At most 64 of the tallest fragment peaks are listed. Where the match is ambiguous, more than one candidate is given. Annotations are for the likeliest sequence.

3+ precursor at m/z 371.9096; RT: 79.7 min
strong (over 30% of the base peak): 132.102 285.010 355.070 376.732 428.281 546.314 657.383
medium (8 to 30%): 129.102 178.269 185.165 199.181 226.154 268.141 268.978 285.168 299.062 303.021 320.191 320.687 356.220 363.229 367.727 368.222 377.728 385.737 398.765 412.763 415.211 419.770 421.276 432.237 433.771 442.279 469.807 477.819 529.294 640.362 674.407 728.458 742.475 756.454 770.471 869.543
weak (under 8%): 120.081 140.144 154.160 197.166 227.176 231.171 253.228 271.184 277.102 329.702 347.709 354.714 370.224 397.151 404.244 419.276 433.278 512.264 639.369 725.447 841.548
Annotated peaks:
mz,ion
132.102,y1
657.383,b5
376.732,b6-H2O++
385.737,b6++
770.471,b6
442.279,b7++
742.475,a6
432.237,b3
268.141,b2-NH3
285.168,b2
529.294,b4
320.687,b5-NH3++
640.362,b5-NH3
320.191,b5-H2O++
415.211,b3-NH3
433.771,b7-NH3++
404.244,a3
512.264,b4-NH3
639.369,b5-H2O
231.171,y2
120.081,F immonium
433.278,b7-H2O++
Proposed peptide: QRFPKILVL (confidence 99%)
Error: -0.0 ppm; Matched intensity: 41%; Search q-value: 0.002; Protein's organism: Homo sapiens; Neutral mass: 1112.707 Da; Residues whose order the peaks leave open: Q1-R2

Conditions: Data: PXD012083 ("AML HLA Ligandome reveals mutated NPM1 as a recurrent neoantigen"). Sample species: Homo sapiens. Experimental condition: clinical group: acute myeloid leukemia; extract: HLA-bound peptides (immunoprecipitation). No protease was added before measurement. Dissociation method: HCD.